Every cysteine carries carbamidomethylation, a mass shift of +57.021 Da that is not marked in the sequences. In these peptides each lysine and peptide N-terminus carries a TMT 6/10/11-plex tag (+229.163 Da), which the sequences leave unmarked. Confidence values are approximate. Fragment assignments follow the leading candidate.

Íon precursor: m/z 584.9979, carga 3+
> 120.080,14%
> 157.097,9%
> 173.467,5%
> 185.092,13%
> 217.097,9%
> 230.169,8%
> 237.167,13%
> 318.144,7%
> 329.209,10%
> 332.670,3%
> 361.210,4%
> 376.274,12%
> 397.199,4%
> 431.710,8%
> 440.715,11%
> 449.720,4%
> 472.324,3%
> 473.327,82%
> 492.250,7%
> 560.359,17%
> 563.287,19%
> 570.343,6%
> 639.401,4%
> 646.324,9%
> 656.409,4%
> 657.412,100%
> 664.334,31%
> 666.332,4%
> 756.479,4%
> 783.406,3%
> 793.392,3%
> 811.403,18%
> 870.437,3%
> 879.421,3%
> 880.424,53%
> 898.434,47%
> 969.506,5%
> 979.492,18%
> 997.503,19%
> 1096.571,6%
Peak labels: 376.274 -> y1 | 473.327 -> y2 | 237.167 -> y2 2+ | 560.359 -> y3 | 657.412 -> y4 | 329.209 -> y4 2+ | 756.479 -> y5 | 361.210 -> b1 | 492.250 -> b2 | 563.287 -> b3 | 664.334 -> b4 | 811.403 -> b5 | 898.434 -> b6 | 997.503 -> b7 | 1096.571 -> b8 | 639.401 -> y4-H2O | 646.324 -> b4-H2O | 793.392 -> b5-H2O | 880.424 -> b6-H2O | 979.492 -> b7-H2O | 783.406 -> a5 | 870.437 -> a6 | 969.506 -> a7 | 157.097 -> int(PS-CO) | 185.092 -> int(PS) | 120.080 -> imm. F | 230.169 -> whole tag
Top hit: MMATFSVVPSPK (prob. 99%)
Modified residues: only the fixed ones
Formula: C74[13C]8H135N15[15N]2O20S2
Calculated monoisotopic mass: 1751.9720 Da
Precursor error: -0.1 ppm
Bond coverage: 11 of 11
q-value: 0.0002
Species: Chaetomium thermophilum

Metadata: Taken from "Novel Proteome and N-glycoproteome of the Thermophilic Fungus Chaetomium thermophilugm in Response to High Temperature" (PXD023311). The specimen is from Thermochaetoides thermophila. Digestion protease: trypsin. How were the spectra acquired? On Q Exactive Plus, using HCD.